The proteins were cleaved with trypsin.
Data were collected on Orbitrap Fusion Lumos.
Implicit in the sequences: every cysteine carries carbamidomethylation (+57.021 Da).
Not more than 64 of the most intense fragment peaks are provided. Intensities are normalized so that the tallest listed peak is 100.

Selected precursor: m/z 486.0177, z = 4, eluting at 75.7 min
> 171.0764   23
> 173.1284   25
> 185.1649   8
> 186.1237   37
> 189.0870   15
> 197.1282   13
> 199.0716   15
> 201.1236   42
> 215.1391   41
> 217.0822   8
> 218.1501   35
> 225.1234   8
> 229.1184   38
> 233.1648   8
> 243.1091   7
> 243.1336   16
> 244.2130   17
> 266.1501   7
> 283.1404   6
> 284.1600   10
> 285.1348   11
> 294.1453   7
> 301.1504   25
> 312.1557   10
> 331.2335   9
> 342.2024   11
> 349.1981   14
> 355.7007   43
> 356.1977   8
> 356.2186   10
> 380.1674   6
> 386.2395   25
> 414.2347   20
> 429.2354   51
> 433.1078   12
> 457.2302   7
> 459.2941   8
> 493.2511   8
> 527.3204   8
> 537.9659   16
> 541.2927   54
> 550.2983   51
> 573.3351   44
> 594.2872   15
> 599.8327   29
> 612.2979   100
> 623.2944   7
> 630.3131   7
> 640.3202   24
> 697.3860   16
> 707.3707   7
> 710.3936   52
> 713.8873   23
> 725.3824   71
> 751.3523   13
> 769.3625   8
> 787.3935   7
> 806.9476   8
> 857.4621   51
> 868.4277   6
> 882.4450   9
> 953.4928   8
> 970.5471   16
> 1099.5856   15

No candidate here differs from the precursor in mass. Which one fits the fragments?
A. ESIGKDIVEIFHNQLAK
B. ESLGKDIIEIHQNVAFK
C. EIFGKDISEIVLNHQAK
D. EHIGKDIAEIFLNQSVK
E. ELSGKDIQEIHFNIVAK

Answer: A
Count the b and y ions that match: 16 for A, 6 for B, 4 for C, 0 for D and 6 for E.

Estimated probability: 99%
Fragment matches:
m/z 218.1501: y(2)
m/z 331.2335: y(3)
m/z 459.2941: y(4)
m/z 573.3351: y(5)
m/z 710.3936: y(6)
m/z 355.7007: y(6)++
m/z 857.4621: y(7)
m/z 429.2354: y(7)++
m/z 970.5471: y(8)
m/z 1099.5856: y(9)
m/z 550.2983: y(9)++
m/z 599.8327: y(10)++
m/z 713.8873: y(12)++
m/z 537.9659: y(14)+++
m/z 217.0822: b(2)
m/z 630.3131: b(6)
m/z 201.1236: y(2)-NH3
m/z 541.2927: y(9)-H2O++
m/z 199.0716: b(2)-H2O
m/z 312.1557: b(3)-H2O
m/z 612.2979: b(6)-H2O
m/z 725.3824: b(7)-H2O
m/z 953.4928: b(9)-H2O
m/z 189.0870: a(2)
m/z 186.1237: int. GK
m/z 215.1391: int. EI-CO
m/z 225.1234: int. EI-H2O
m/z 229.1184: int. DI
m/z 243.1091: int. NQ
m/z 243.1336: int. EI
m/z 285.1348: int. FH
m/z 301.1504: int. GKD
m/z 342.2024: int. IVE
m/z 380.1674: int. HNQ
m/z 386.2395: int. SIGK
m/z 414.2347: int. IGKD
m/z 457.2302: int. DIVE
m/z 493.2511: int. HNQL